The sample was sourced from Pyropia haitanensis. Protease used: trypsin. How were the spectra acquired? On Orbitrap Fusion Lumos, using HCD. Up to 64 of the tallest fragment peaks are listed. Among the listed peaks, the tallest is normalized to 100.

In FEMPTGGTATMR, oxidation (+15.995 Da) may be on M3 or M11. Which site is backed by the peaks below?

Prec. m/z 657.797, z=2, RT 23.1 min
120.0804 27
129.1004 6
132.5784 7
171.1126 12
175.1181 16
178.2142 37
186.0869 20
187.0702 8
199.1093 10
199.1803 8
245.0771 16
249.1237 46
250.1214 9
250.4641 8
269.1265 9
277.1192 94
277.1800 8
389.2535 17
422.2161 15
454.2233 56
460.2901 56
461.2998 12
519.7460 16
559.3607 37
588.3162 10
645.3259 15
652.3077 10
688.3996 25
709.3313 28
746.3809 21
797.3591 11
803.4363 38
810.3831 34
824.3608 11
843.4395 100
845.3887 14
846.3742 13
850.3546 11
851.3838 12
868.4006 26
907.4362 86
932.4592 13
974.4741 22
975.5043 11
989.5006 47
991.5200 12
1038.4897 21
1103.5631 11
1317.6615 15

The site of modification is M11; the peptide is FEMPTGGTATM(+15.99)R. The signal assigned to y9++ at 454.2233, y8+ at 810.3831 and y9+ at 907.4362 is compatible with M11 and not with M3.

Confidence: very strong, 99%
Assigned peaks: 120.0804 -> immonium F | 175.1181 -> y1+ | 249.1237 -> a2+ | 277.1192 -> b2+ | 454.2233 -> y9++ | 519.7460 -> y10++ | 588.3162 -> y6-CH4SO+ | 652.3077 -> y6+ | 709.3313 -> y7+ | 746.3809 -> y8-CH4SO+ | 810.3831 -> y8+ | 843.4395 -> y9-CH4SO+ | 907.4362 -> y9+ | 974.4741 -> y10-CH4SO+ | 1038.4897 -> y10+